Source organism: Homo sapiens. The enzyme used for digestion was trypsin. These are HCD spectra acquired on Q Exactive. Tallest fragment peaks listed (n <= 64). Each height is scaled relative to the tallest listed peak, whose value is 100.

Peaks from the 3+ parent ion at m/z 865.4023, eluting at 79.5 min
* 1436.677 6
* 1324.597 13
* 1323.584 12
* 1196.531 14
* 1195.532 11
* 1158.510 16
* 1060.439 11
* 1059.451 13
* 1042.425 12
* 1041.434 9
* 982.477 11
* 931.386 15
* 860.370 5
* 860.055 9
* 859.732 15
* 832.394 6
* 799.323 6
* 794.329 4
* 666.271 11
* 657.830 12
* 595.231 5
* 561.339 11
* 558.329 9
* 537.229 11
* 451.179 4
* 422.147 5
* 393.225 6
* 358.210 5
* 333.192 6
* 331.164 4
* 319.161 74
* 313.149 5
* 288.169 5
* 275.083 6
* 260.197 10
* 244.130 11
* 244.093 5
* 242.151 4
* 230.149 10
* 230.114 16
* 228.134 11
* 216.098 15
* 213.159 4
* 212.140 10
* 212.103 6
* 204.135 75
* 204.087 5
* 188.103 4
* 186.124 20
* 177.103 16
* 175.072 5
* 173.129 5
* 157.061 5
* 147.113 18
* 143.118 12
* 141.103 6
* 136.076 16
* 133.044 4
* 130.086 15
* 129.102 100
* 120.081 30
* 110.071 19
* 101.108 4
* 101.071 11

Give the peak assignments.
ion	m/z
y1 +K	147.11
y2 +G	204.14
y3 +D	319.16
y4 +W[Dioxidation]	537.23
y5 +E	666.27
y6 +Q	794.33
y7 +H	931.39
y8 +Q	1059.45
y9 +V	1158.51
b2 +KT	230.15
b3 +Q	358.21
b5 +TV	558.33
b7 +C[Carbamidomethyl]N	832.39
b10 +FTD	1195.53
b12 +GA	1323.58
b13 +L	1436.68
y1-H2O	129.10
y1-NH3	130.09
y2-H2O	186.12
y8-H2O	1041.43
y8-NH3	1042.43
b2-H2O	212.14
a1	101.11
prec-NH3 3+	859.73
int TQ-H2O	212.10
int LV	213.16
int VQ	228.13
int TQ	230.11
int GAL	242.15
int DGA	244.09
int C[Carbamidomethyl]N	275.08
int C[Carbamidomethyl]NF	422.15
imm Q	101.07
imm H	110.07
imm F	120.08
imm C(cam)	133.04
b10 isotope	1196.53
b12 isotope	1324.60

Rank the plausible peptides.
KTQTVC[Carbamidomethyl]NFTDGALVQHQEW[Dioxidation]DGK (prob. 0.90)